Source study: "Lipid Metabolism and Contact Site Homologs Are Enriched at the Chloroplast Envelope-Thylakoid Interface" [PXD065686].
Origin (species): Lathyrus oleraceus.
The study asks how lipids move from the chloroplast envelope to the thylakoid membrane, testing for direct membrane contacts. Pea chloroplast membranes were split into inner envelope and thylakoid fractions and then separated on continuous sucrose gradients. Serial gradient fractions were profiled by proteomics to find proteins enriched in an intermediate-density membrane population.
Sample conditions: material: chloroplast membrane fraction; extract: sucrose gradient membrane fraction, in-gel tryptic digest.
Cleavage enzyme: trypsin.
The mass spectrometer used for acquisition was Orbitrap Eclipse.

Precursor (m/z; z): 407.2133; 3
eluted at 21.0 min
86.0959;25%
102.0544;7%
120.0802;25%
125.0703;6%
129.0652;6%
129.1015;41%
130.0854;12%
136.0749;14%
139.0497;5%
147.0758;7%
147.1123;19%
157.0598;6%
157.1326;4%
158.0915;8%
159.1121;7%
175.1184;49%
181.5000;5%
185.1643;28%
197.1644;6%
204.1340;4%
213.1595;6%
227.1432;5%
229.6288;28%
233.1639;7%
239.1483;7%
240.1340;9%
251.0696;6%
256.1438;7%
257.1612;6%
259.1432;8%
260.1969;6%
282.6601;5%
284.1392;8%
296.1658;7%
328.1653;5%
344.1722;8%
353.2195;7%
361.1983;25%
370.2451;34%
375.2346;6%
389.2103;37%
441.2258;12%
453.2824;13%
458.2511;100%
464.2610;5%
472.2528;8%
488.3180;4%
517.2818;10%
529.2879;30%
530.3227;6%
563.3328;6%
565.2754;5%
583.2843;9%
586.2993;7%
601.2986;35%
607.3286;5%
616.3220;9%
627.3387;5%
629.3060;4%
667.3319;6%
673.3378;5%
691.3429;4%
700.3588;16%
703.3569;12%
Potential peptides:
#1 KQLM(ox)SSAPWR, 99%
PTMs: oxidation on M4; Calculated mass: 1218.6179 Da; Mass error: +0.1 ppm; Bonds covered: 8 of 9; From protein: Uncharacterized protein (KIW84_076220, A0A9D4VXI3); Organism: Pisum sativum; Order taken from the database: K1-Q2
Fragment annotation: imm(L/I) 86.10 | b2-18^2 120.08 | y1-17 158.09 | y1 175.12 | y3^2 229.63 | b2-18 239.15 | b2-17 240.13 | int. PW-28 256.14 | b2 257.16 | b4^2 259.14 | int. PW 284.14 | y2-17 344.17 | b3-17 353.22 | y2 361.20 | b3 370.25 | y3-17 441.23 | b4-64 453.28 | y3 458.25 | b4 517.28 | y4 529.29 | b5-18 586.30 | y5 616.32 | b6-18 673.34 | b6 691.34 | y6 703.36